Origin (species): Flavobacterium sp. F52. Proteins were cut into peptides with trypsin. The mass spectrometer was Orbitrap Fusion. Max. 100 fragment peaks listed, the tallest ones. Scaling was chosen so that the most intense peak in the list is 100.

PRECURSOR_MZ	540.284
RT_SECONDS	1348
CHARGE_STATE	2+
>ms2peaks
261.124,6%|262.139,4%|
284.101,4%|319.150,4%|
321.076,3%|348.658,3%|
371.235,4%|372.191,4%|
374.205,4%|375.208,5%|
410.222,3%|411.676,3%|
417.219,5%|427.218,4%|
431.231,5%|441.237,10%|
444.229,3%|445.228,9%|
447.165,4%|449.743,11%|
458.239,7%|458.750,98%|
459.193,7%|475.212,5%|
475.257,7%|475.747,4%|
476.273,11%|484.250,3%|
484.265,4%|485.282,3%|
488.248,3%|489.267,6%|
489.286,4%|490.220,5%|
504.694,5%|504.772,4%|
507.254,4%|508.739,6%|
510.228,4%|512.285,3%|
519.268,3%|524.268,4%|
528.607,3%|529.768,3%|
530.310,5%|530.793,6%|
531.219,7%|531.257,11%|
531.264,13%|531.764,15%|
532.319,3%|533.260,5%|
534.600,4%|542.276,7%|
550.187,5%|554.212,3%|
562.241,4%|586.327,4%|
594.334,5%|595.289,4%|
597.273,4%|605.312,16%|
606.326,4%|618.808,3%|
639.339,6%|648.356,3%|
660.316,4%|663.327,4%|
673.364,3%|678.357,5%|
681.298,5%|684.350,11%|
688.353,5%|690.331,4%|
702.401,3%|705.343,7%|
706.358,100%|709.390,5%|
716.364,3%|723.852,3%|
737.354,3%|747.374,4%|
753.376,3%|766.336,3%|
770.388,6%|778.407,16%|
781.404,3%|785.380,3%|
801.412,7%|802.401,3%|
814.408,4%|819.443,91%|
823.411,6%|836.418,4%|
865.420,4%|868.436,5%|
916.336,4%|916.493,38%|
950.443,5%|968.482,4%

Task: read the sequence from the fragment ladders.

Taking the precursor at m/z 540.284 with its charge of 2+, we get a neutral mass of 1078.553 Da.

y ladder, starting at 19.018 for water plus a proton, read from the C-terminus:
y2 262.139: +243.121 = possibly D + K, or R + S
y4 476.273: +214.134 = possibly L/I + T
y5 605.312: +129.039 = E
y6 706.358: +101.046 = T
y7 819.443: +113.085 = L/I
y8 916.493: +97.050 = P
Subtracting the last y ion from MH+: 163.07 = Y

Start at 1.007 (a proton) and follow the b series from the N-terminus:
b2 261.124: +260.117 = possibly L/I + M(+15.99), or P + Y
b3 374.205: +113.081 = L/I
b4 475.257: +101.052 = T
b6 705.343: +230.086 = possibly E + T
From: last b ion; to: whole peptide (MH+ - H2O); difference: 356.21 = unidentified residues

The complement of y 476.273 lies 101.05 from b 705.343: T
The complement of y 262.139 lies 113.09 from b 705.343: L/I

Sequence with mass gaps: YPLTETL[gap 243.121]. I and L are not distinguished.

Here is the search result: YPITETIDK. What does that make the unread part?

- DK: calculated 243.122, observed 243.121
Calculated mass 1078.555 Da; observed 1078.553 Da.

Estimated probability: 0.99
Fragment ions:
  262.139 y2
  476.273 y4
  605.312 y5
  706.358 y6
  819.443 y7
  410.222 y7^2+
  916.493 y8
  458.750 y8^2+
  261.124 b2
  374.205 b3
  475.257 b4
  705.343 b6
  688.353 y6-H2O
  449.743 y8-H2O^2+
  531.764 p-NH3^2+
  445.228 ITET internal
  542.276 PITET internal